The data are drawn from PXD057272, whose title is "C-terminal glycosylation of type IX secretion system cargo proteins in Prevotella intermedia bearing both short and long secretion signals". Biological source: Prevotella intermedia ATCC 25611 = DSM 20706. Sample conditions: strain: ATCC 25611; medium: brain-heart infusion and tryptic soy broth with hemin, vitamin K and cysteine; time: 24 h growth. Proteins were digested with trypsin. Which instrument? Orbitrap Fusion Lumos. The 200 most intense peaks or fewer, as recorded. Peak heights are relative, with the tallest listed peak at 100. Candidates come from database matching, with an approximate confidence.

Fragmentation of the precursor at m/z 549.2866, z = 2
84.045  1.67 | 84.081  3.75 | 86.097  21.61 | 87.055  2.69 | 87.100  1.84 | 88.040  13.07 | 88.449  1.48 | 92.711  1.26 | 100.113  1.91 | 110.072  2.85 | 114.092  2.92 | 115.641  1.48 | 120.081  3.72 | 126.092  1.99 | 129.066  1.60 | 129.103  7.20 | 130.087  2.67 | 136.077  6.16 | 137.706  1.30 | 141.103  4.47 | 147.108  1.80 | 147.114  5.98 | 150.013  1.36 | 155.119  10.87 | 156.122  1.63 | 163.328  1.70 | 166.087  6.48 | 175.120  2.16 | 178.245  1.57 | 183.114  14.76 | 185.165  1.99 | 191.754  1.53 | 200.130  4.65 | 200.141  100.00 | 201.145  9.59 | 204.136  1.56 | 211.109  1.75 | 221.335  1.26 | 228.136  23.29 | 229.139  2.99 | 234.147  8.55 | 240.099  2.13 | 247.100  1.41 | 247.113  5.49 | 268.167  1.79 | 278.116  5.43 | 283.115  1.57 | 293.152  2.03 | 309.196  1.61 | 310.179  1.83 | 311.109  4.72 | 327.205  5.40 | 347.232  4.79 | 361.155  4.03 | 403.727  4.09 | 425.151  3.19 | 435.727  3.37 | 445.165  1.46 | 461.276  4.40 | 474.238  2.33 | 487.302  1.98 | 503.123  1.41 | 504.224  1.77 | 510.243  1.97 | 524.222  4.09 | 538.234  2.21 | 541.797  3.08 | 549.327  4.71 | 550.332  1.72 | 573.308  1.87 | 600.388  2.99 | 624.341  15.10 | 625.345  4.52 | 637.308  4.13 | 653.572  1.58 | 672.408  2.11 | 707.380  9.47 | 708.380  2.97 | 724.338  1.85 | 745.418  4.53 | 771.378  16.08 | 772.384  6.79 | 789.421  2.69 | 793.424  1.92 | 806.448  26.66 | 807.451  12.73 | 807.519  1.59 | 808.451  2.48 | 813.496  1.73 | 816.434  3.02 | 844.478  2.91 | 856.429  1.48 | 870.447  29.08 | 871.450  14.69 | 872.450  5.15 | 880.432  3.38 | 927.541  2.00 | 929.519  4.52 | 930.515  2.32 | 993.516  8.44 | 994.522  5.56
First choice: NIVM[+15.9949]YNISK (firm, 99%)
PTMs: oxidation on M4
Formula: C48H80N12O15S
Precursor error: -0.0 ppm
Explained intensity: 70%
Cleavages seen: 7 of 8
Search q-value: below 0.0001
Neutral mass: 1096.559 Da
Order not shown by the fragments: N1-I2
Peak annotations: 147.11 y1, 234.15 y2, 347.23 y3, 461.28 y4, 624.34 y5, 771.38 y6, 870.45 y7, 435.73 y7^2, 228.14 b2, 327.21 b3, 474.24 b4, 637.31 b5, 129.10 y1-H2O, 130.09 y1-NH3, 707.38 y6-CH4SO, 806.45 y7-CH4SO, 403.73 y7-CH4SO^2, 211.11 b2-NH3, 309.20 b3-H2O, 310.18 b3-NH3, 573.31 b5-CH4SO, 87.06 a1, 200.14 a2, 247.11 int. VM[+15.9949], 278.12 int. YN, 283.12 int. M[+15.9949]Y-CO, 311.11 int. M[+15.9949]Y, 425.15 int. M[+15.9949]YN, 524.22 int. VM[+15.9949]YN, 538.23 int. M[+15.9949]YNI, 84.08 K-NH3 immonium, 86.10 L/I immonium, 136.08 Y immonium, 87.10 L/I immonium 13C, 201.15 a2 13C, 229.14 b2 13C, 625.35 y5 13C, 708.38 y6-CH4SO 13C, 772.38 y6 13C, 807.45 y7-CH4SO 13C, 808.45 y7-CH4SO 13C2, 871.45 y7 13C, 872.45 y7 13C2